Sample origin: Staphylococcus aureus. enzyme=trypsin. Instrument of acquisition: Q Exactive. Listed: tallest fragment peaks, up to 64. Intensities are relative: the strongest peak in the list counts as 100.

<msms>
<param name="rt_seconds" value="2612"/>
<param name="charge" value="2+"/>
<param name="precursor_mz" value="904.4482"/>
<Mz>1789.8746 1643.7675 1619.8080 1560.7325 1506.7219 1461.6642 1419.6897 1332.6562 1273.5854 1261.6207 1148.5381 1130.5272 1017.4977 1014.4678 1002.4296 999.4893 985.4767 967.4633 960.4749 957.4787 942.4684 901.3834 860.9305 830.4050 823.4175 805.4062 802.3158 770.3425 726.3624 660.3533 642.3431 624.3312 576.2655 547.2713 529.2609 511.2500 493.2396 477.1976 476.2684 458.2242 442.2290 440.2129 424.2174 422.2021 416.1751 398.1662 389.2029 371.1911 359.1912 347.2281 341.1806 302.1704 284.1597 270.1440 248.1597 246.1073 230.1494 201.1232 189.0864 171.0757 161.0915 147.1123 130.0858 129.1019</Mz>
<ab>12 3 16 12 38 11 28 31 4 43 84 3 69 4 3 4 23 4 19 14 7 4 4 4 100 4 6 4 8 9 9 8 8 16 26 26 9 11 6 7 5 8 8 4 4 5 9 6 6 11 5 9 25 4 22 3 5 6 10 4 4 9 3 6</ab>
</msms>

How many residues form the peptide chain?
Number of residues: 17.

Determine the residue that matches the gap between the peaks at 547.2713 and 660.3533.
Delta = 113.0820; match: leucine or isoleucine (L/I) (residue mass 113.0841).

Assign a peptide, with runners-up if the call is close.
STLSSAIMGHPSYEVTK
Match probability: 99%

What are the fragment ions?
129.1019 = y1-H2O, 130.0858 = y1-NH3, 147.1123 = y1, 161.0915 = a2, 171.0757 = b2-H2O, 189.0864 = b2, 201.1232 = LS internal, 230.1494 = y2-H2O, 246.1073 = SSA internal, 248.1597 = y2, 284.1597 = b3-H2O, 302.1704 = b3, 347.2281 = y3, 359.1912 = LSSA internal, 371.1911 = b4-H2O, 389.2029 = b4, 458.2242 = b5-H2O, 476.2684 = y4, 477.1976 = PSYE internal, 493.2396 = b10++, 529.2609 = b6-H2O, 547.2713 = b6, 576.2655 = PSYEV internal, 642.3431 = b7-H2O, 660.3533 = b7, 726.3624 = y6, 805.4062 = y7-H2O, 823.4175 = y7, 830.4050 = b9-H2O, 860.9305 = y16++, 942.4684 = y8-H2O, 957.4787 = a10, 960.4749 = y8, 967.4633 = b10-H2O, 985.4767 = b10, 999.4893 = y9-H2O, 1017.4977 = y9, 1130.5272 = y10-H2O, 1148.5381 = y10, 1261.6207 = y11, 1332.6562 = y12, 1419.6897 = y13, 1461.6642 = b14, 1506.7219 = y14, 1560.7325 = b15, 1619.8080 = y15, 1643.7675 = b16-H2O

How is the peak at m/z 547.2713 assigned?
The identity of the m/z 547.2713 peak is b6: the first 6 residues (STLSSA), charge 1+.